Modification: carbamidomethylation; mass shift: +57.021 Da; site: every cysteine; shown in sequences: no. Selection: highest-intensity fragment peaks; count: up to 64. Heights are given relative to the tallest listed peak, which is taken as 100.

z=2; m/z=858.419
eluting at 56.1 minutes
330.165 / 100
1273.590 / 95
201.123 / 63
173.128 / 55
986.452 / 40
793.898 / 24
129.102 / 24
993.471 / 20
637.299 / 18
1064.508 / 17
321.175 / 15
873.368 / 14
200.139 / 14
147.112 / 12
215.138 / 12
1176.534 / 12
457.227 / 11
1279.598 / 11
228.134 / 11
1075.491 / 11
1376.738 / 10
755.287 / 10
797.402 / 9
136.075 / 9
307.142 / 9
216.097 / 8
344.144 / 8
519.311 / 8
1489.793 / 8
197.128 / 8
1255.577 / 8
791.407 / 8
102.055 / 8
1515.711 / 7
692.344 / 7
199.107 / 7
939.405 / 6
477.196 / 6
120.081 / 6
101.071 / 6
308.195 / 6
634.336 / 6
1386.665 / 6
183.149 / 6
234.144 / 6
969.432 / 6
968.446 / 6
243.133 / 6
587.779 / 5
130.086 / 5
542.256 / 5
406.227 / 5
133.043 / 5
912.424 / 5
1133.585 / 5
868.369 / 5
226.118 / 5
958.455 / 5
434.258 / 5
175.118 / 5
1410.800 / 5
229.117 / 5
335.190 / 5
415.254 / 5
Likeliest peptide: TVEIPTYDYDIASTK, 99%
Formula: C77H118N16O28 | Theoretical neutral mass: 1714.8301 Da | Matched intensity: 60% | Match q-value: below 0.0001
Assigned peaks: immonium E (102.055); y1-18 (129.102); y1-17 (130.086); immonium Y (136.075); y1 (147.112); a2 (173.128); int. PT (199.107); b2 (201.123); int. EI-28 (215.138); int. VE (229.117); int. EI (243.133); b3 (330.165); y3 (335.190); y4 (406.227); int. PTYD (477.196); y5 (519.311); y6 (634.336); y11(2+) (637.299); int. PTYDYD (755.287); y7 (797.402); y8 (912.424); y9 (1075.491); y10 (1176.534); y11-18 (1255.577); y11 (1273.590); y12 (1386.665); y13 (1515.711)

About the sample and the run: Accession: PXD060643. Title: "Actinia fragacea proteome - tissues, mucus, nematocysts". The sample was obtained from Actinia fragacea. Experimental condition: material: nematocysts; extract: SDT buffer protein extract, trypsin digest. enzyme=trypsin. MS instrument: Q Exactive HF.